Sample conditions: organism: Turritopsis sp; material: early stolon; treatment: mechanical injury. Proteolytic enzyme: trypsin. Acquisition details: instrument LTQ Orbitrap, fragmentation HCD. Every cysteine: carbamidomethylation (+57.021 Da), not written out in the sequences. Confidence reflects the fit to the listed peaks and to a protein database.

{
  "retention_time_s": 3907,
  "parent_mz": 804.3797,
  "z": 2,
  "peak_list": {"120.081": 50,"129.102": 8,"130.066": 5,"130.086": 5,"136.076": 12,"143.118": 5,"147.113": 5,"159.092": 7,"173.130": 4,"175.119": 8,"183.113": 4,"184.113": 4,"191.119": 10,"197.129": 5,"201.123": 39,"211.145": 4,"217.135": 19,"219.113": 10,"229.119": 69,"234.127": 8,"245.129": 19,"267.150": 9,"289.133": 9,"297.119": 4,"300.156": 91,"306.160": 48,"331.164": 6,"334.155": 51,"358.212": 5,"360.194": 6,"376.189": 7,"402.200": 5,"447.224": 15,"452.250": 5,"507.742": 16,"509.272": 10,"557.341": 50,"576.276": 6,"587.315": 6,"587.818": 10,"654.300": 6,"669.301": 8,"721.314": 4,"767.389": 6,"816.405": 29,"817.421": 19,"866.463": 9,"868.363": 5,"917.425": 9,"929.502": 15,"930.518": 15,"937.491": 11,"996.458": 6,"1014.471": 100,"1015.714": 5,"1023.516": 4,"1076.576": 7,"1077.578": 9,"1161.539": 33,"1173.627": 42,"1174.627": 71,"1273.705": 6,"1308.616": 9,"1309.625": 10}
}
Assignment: DLAFFPTFCGSAFK
How sure: 99%
Mods: only the fixed ones; Molecular formula: C77H106N16O20S; Monoisotopic mass: 1606.7490 Da; Matched intensity: 50%; Measured neutral mass: 1606.745 Da; Order not fixed by the main ion series: D1-L2, T7-F8, S11-F13
Assignments: immonium F (120.081), y1-H2O (129.102), y1-NH3 (130.086), y1 (147.113), int(AF-CO) (191.119), a2 (201.123), int(FP-CO) (217.135), int(AF) (219.113), b2 (229.119), int(FP) (245.129), b3 (300.156), b4 (447.224), y4 (452.250), y9^2 (507.742), y5 (509.272), y6 (669.301), y8 (917.425), y9-H2O (996.458), y9 (1014.471), y10 (1161.539), y11 (1308.616), y11 isotope (1309.625)